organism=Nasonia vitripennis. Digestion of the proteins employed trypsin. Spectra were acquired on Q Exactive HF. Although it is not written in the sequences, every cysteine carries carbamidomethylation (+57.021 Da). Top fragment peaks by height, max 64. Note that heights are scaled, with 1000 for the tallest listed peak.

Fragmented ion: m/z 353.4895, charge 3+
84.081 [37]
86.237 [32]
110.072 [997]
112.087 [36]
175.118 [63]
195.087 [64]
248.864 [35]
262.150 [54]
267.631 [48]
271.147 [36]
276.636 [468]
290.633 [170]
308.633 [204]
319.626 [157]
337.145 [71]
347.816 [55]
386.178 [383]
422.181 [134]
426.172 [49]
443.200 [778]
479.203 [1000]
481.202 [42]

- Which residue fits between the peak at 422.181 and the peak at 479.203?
  Difference 57.022, in line with glycine (G) (residue mass 57.021).

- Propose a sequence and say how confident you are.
  RNDGHGCSR
Est. probability: 0.99
Close rivals: nothing close

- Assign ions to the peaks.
  110.072  imm. H
112.087  imm. R-NH3
175.118  y1
195.087  int GH
262.150  y2
271.147  b2
290.633  b5++
308.633  y5++
337.145  y6++
347.816  parent-NH3+++
386.178  b3
422.181  y3
426.172  b4-NH3
443.200  b4
479.203  y4

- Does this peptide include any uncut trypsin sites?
  Cleavage did not occur after R1; the total is 1.

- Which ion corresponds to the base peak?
  The signal at m/z 479.203 corresponds to y4, namely the last 4 residues (GCSR), charge 1+.

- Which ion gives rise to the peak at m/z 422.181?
  Peak m/z 422.181 -> y3: the last 3 residues (CSR), charge 1+.